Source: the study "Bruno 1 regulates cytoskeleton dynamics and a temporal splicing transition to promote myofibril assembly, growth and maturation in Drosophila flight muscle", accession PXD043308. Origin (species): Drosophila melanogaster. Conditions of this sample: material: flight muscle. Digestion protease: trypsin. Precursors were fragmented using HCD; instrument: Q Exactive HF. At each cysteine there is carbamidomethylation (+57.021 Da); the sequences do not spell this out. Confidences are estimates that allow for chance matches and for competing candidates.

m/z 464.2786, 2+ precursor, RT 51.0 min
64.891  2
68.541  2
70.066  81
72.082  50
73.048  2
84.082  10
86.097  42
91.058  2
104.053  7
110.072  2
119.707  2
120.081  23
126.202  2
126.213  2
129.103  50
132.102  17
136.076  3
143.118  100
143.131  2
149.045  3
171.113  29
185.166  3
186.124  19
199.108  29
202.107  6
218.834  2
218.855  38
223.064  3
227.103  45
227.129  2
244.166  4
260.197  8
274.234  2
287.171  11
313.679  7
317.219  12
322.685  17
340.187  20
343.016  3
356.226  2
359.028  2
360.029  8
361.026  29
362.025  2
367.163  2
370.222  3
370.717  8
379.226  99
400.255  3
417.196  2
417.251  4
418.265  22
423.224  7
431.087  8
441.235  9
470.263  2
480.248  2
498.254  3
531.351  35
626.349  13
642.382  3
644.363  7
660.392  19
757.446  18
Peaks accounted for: 132.102 y1 | 260.197 y2 | 317.219 y3 | 418.265 y4 | 531.351 y5 | 660.392 y6 | 757.446 y7 | 379.226 y7++ | 171.113 b2 | 400.255 y4-H2O | 642.382 y6-H2O | 370.222 y7-H2O++ | 370.717 y7-NH3++ | 143.118 a2 | 186.124 int(GK) | 199.108 int(PE-CO) | 227.103 int(PE) | 287.171 int(TGK) | 340.187 int(PEL) | 441.235 int(PELT) | 498.254 int(PELTG) | 626.349 int(PELTGK) | 70.066 imm(P) | 72.082 imm(V) | 84.082 imm(K-NH3) | 86.097 imm(L/I)
Candidate: AVPELTGKL (almost certain, 99%)
Chemical formula: C42H74N10O13
Theoretical neutral mass: 926.5437 Da
Matched intensity: 73%
Source protein: LD07532p (wal, Q7KLW5)
Position in protein: 332-340
Organism: Drosophila melanogaster
Precursor neutral mass: 926.543 Da